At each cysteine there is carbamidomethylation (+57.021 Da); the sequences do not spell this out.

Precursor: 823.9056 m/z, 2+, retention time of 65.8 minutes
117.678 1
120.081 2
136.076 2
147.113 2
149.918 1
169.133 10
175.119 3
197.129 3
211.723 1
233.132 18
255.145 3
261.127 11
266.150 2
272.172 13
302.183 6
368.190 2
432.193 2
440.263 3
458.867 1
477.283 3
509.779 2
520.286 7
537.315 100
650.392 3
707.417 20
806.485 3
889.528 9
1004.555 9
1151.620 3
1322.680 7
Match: M(ox)LGNFDM(ox)VGIPPAPR
Estimated probability: 0.99
Not ruled out: -
Modified residues: oxidation on M1 and oxidation on M7 | Mass error: +0.6 ppm | Share of listed intensity explained: 88% | Protein match: Molecular chaperone DnaK (PTTT1_LOCUS3338, A0A8J9T522) | Species: Phaeodactylum tricornutum | Measured neutral mass: 1645.797 Da | Stretches of unproven order: M1-L2, G3-N4, F5-M7, P12-A13
Peak annotations:
117.678 1 n/a
120.081 2 imm. F
136.076 2 n/a
147.113 2 n/a
149.918 1 n/a
169.133 10 n/a
175.119 3 y1
197.129 3 b2-CH4SO
211.723 1 n/a
233.132 18 a2
255.145 3 y2-NH3
261.127 11 b2
266.150 2 internal PPA
272.172 13 y2
302.183 6 n/a
368.190 2 b4-CH4SO
432.193 2 b4
440.263 3 y4
458.867 1 n/a
477.283 3 n/a
509.779 2 n/a
520.286 7 y5-NH3
537.315 100 y5
650.392 3 y6
707.417 20 y7
806.485 3 y8
889.528 9 y9-CH4SO
1004.555 9 y10-CH4SO
1151.620 3 y11-CH4SO
1322.680 7 y13-CH4SO

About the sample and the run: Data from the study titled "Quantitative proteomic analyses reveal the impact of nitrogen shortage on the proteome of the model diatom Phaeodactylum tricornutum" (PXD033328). The sample is from Phaeodactylum tricornutum. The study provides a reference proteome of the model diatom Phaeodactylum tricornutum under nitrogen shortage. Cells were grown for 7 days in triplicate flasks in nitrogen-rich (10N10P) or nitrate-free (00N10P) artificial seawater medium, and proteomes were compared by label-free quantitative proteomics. Experimental condition: strain: Pt1 CCMP2561; material: cells; time: 7 days. Proteolysis was carried out with trypsin. The spectra come from Q Exactive HF, and fragmentation was by HCD.